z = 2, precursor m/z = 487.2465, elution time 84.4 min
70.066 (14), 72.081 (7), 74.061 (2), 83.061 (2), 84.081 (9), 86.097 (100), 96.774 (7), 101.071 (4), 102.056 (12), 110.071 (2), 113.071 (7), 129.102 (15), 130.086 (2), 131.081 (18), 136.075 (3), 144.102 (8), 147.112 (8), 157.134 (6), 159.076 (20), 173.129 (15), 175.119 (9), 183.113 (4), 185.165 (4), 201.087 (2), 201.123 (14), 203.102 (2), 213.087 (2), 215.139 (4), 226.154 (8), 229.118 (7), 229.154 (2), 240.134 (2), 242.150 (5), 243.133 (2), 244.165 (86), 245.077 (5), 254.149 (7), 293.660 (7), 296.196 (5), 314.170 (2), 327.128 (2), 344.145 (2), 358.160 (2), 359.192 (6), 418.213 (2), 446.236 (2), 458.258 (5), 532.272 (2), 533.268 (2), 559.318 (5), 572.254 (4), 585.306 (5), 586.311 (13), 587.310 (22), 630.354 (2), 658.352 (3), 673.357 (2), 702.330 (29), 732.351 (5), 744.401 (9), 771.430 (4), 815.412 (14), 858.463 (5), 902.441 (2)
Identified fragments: [(147.112, "y1+"), (244.165, "y2+"), (359.192, "y3+"), (458.258, "y4+"), (702.330, "y6+"), (815.412, "y7+"), (902.441, "y8+"), (159.076, "b2+"), (129.102, "y1-H2O+"), (130.086, "y1-NH3+"), (226.154, "y2-H2O+"), (254.149, "b3-H2O+"), (131.081, "a2+"), (173.129, "int SL-CO"), (183.113, "int SL-H2O"), (201.123, "int SL"), (213.087, "int DP"), (229.118, "int LD"), (245.077, "int DE"), (344.145, "int DEV"), (358.160, "int LDE"), (70.066, "imm(P)"), (72.081, "imm(V)"), (84.081, "imm(K-NH3)"), (86.097, "imm(L/I)"), (102.056, "imm(E)")]
Peptide call: ASLDEVDPK - confident
Modified residues: none
Molecular formula: C41H68N10O17
Calculated mass: 972.4764 Da
Share of listed intensity explained: 70%
Bonds covered: 7 of 8
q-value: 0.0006
Order not shown by the fragments: D4-E5

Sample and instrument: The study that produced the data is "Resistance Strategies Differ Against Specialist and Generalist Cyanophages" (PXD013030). Sample conditions: organism: Synechococcus; treatment: cyanophage infection. Cleaved with trypsin. Run on Q Exactive, fragmented with HCD.